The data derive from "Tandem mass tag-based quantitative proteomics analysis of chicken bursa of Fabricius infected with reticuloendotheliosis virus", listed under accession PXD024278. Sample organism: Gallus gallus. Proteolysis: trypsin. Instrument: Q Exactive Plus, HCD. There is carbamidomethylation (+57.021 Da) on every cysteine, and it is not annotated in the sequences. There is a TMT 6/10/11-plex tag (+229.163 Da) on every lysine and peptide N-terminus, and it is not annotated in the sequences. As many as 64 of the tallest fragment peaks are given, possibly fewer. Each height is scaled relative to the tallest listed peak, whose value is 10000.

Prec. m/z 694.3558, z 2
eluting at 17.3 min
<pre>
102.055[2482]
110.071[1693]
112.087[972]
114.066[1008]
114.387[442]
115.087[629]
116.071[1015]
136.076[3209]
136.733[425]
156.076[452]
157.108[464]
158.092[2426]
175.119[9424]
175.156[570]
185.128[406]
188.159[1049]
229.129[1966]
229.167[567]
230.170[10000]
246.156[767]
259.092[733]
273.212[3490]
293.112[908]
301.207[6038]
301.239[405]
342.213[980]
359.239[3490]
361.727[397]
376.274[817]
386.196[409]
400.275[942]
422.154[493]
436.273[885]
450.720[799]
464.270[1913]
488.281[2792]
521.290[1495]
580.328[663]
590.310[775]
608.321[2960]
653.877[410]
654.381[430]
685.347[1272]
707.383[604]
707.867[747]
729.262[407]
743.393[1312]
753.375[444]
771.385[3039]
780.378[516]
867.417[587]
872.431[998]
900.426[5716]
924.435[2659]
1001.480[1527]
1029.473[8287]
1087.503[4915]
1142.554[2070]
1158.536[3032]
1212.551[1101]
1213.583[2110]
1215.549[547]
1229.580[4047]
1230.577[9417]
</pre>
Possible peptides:
- AYGSYEELAR, confident
Modifications: only the fixed ones
Molecular formula: C59[13C]4H95N14[15N]O20
Mass error: -0.9 ppm
Intensity explained: 74%
Bonds covered: 9 of 9
Protein's organism: Gallus gallus
Measured neutral mass: 1386.697 Da
Stretches of unproven order: none
Fragment ions:
| m/z | ion |
|---|---|
| 175.119 | y1 |
| 246.156 | y2 |
| 359.239 | y3 |
| 488.281 | y4 |
| 867.417 | y7 |
| 924.435 | y8 |
| 1087.503 | y9 |
| 301.207 | b1 |
| 464.270 | b2 |
| 521.290 | b3 |
| 608.321 | b4 |
| 771.385 | b5 |
| 900.426 | b6 |
| 1029.473 | b7 |
| 1142.554 | b8 |
| 1213.583 | b9 |
| 157.108 | y1-18 |
| 158.092 | y1-17 |
| 229.129 | y2-17 |
| 342.213 | y3-17 |
| 590.310 | b4-18 |
| 753.375 | b5-18 |
| 273.212 | a1 |
| 436.273 | a2 |
| 580.328 | a4 |
| 743.393 | a5 |
| 872.431 | a6 |
| 1001.480 | a7 |
| 685.347 | precursor-18^2 |
| 185.128 | int LA |
| 259.092 | int EE |
| 293.112 | int YE |
| 422.154 | int YEE |
| 102.055 | Imm-E |
| 112.087 | Imm-R-17 |
| 136.076 | Imm-Y |
| 230.170 | tag ion |